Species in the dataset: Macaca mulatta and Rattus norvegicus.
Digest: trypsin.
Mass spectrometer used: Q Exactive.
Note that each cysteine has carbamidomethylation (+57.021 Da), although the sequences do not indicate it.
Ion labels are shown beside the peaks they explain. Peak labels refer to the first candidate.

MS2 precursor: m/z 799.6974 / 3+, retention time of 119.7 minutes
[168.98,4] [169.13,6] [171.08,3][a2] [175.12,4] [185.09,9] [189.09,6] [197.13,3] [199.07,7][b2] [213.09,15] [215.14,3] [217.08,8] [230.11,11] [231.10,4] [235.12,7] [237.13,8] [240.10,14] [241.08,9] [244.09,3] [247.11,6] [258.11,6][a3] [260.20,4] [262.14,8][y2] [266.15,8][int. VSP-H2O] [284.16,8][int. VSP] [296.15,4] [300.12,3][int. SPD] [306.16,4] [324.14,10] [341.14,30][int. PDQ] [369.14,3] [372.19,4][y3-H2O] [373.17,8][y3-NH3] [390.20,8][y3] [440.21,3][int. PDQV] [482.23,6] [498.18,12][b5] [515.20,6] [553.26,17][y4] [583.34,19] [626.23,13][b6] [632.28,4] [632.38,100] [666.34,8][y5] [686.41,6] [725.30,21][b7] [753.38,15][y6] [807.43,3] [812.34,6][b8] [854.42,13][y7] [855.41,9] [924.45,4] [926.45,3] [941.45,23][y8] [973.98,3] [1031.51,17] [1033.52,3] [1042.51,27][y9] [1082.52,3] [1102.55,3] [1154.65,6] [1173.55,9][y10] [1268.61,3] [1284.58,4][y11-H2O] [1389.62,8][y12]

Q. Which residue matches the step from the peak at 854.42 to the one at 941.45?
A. The distance between the peaks is 87.03, which fits the residue mass of serine (S), 87.03.

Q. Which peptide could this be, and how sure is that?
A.
1) (pyro)-QSSPDQVSPVSEMTSTSLYQDK, probability 0.99

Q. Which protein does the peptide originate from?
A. Microtubule-associated protein 1B (EGK_16567, G7MU92, Macaca mulatta), residues 1436 to 1457; the same sequence is also encoded elsewhere (other genes: 1).

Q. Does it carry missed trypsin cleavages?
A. Missed sites: 0.

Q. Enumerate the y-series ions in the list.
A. y2, y3, y4, y5, y6, y7, y8, y9, y10 and y12.

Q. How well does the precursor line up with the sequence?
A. Calculation gives m/z 799.6969, hence an error of +0.6 ppm.